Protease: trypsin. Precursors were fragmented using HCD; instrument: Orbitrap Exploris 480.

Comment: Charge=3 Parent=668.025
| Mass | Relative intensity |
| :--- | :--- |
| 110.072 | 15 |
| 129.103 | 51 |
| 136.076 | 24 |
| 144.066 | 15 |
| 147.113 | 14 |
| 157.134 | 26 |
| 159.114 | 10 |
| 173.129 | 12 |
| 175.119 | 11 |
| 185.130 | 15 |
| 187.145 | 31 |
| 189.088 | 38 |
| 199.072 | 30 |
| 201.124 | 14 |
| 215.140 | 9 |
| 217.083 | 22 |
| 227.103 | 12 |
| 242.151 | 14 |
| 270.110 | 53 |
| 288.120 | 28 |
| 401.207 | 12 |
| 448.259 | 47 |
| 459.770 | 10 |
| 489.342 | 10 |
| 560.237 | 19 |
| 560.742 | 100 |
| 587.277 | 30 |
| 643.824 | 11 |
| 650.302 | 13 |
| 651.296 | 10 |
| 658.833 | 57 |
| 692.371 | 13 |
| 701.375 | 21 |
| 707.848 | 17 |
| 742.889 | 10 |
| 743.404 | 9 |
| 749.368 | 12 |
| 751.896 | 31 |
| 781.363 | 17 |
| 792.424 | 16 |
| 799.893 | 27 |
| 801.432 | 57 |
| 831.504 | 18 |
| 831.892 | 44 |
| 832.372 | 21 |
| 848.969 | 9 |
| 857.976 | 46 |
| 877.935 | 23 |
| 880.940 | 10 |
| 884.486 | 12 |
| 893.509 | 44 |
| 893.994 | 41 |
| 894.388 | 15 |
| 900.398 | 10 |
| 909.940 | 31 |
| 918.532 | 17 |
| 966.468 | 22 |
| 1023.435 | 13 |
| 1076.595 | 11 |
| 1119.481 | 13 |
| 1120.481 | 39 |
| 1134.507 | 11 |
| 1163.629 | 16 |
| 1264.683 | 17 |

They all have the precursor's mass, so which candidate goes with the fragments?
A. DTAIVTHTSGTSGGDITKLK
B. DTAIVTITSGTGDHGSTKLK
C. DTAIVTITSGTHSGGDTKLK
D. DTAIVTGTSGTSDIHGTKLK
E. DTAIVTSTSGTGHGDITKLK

A

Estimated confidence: 0.99
Assigned peaks: 147.113 [y1], 489.342 [y4], 831.504 [y8], 918.532 [y9], 459.770 [y9^2], 1076.595 [y11], 1163.629 [y12], 1264.683 [y13], 701.375 [y14^2], 751.896 [y15^2], 801.432 [y16^2], 857.976 [y17^2], 217.083 [b2], 288.120 [b3], 401.207 [b4], 129.103 [y1-H2O], 692.371 [y14-H2O^2], 742.889 [y15-H2O^2], 792.424 [y16-H2O^2], 848.969 [y17-H2O^2], 884.486 [y18-H2O^2], 199.072 [b2-H2O], 270.110 [b3-H2O], 189.088 [a2], 110.072 [imm. H]